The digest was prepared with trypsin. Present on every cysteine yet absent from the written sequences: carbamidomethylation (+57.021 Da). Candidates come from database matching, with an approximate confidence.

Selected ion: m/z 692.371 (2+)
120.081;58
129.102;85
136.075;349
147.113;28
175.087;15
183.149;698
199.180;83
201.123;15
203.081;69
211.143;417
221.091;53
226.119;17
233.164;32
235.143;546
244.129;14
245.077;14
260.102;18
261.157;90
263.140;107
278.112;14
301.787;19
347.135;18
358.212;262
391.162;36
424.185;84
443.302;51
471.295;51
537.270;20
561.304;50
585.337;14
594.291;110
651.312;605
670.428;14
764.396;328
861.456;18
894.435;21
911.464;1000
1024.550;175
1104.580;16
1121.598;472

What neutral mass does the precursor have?
The neutral mass is 1382.727 Da, from (m/z − 1.00728) × 2.

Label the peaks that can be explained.
120.081 [Imm-F], 129.102 [y(1)-H2O+], 136.075 [Imm-Y], 147.113 [y(1)+], 183.149 [int PI-CO], 211.143 [int PI], 235.143 [a(2)+], 244.129 [y(2)-NH3+], 261.157 [y(2)+], 263.140 [b(2)+], 358.212 [int PIF], 391.162 [int LM(+31.99)N], 424.185 [y(3)+], 471.295 [int PIFL], 537.270 [y(4)+], 561.304 [y(10)++], 585.337 [int PIFLGG], 594.291 [y(5)+], 651.312 [y(6)+], 764.396 [y(7)+], 894.435 [y(8)-NH3+], 911.464 [y(8)+], 1024.550 [y(9)+], 1104.580 [y(10)-NH3+], 1121.598 [y(10)+]

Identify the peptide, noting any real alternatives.
YVPIFLGGLM(+31.99)NK
Confidence: 0.90

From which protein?
Glutathione S-transferase kappa (SMACR_02362, A0A8S8ZX86), residues 38 to 49.